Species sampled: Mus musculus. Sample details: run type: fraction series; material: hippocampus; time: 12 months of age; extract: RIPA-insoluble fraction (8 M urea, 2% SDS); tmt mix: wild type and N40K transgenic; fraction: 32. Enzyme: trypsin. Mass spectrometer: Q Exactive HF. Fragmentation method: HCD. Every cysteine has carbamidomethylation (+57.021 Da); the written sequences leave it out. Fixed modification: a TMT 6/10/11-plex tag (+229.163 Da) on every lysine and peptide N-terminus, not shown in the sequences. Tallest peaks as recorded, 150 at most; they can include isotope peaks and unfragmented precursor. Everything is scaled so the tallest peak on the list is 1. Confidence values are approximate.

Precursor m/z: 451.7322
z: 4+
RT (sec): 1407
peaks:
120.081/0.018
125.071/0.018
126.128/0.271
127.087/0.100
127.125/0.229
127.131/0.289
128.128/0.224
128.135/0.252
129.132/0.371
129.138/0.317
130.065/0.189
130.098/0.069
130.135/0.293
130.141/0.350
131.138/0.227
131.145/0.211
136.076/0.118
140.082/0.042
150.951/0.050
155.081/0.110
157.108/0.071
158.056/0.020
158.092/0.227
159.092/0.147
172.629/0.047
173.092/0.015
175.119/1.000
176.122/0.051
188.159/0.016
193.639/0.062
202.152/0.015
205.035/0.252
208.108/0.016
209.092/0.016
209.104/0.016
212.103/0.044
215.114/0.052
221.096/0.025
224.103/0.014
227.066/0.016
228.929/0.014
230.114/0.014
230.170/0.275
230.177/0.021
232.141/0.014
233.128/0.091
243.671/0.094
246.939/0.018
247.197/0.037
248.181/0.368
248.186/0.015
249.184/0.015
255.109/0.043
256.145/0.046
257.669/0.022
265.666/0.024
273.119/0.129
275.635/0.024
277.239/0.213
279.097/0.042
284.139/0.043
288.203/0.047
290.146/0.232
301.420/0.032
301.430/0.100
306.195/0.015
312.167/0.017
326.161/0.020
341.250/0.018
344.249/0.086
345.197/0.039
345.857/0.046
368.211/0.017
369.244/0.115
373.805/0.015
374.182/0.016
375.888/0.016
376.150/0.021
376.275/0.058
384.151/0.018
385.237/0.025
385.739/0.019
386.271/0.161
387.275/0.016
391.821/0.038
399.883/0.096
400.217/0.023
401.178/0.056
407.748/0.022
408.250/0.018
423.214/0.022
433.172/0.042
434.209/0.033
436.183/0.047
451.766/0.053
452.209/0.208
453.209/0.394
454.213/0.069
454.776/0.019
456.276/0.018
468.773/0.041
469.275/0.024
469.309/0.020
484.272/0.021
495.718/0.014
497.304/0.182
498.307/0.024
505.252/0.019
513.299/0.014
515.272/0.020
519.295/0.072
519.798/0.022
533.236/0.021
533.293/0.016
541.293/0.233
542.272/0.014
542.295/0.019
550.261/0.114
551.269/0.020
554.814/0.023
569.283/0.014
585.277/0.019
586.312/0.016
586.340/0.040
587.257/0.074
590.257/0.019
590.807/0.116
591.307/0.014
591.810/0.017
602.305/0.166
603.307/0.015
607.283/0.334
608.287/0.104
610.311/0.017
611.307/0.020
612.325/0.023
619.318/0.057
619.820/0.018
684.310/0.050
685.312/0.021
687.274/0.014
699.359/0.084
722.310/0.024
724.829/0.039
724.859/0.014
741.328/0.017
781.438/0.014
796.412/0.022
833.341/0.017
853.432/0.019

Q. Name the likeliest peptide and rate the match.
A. {"RQPWREDGPYDR": "very strong, 99%"}

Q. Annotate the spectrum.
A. 175.119 is y1+ | 290.146 is y2+ | 550.261 is y4+ | 275.635 is y4++ | 607.283 is y5+ | 722.310 is y6+ | 386.271 is b1+ | 193.639 is b1++ | 257.669 is b2++ | 306.195 is b3++ | 399.883 is b7+++ | 157.108 is y1-H2O+ | 158.092 is y1-NH3+ | 273.119 is y2-NH3+ | 436.183 is y3-NH3+ | 533.236 is y4-NH3+ | 590.257 is y5-NH3+ | 833.341 is y7-H2O+ | 495.718 is y8-NH3++ | 497.304 is b2-NH3+ | 468.773 is b5-NH3++ | 533.293 is b6-NH3++ | 590.807 is b7-NH3++ | 619.318 is b8-NH3++ | 127.087 is int(GP-CO) | 155.081 is int(GP) | 256.145 is int(PW-CO) | 279.097 is int(YD) | 284.139 is int(PW) | 376.150 is int(PYD) | 401.178 is int(RED) | 433.172 is int(DGPY) | 569.283 is int(PWRE) | 587.257 is int(WRED) | 684.310 is int(PWRED) | 741.328 is int(PWREDG) | 136.076 is Imm-Y | 159.092 is Imm-W | 230.170 is intact tag | 126.128 is reporter ion | 127.125 is reporter ion | 127.131 is reporter ion | 128.128 is reporter ion | 128.135 is reporter ion | 129.132 is reporter ion | 129.138 is reporter ion | 130.135 is reporter ion | 130.141 is reporter ion | 131.138 is reporter ion | 131.145 is reporter ion | 176.122 is y1+ isotope | 387.275 is b1+ isotope | 400.217 is b7+++ isotope | 469.275 is b5-NH3++ isotope | 498.307 is b2-NH3+ isotope | 551.269 is y4+ isotope | 591.307 is b7-NH3++ isotope | 591.810 is b7-NH3++ 2nd isotope | 608.287 is y5+ isotope | 619.820 is b8-NH3++ isotope | 685.312 is int(PWRED) isotope

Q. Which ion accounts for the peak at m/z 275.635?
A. m/z 275.635 is due to y4++, that is, the last 4 residues (PYDR), charge 2+.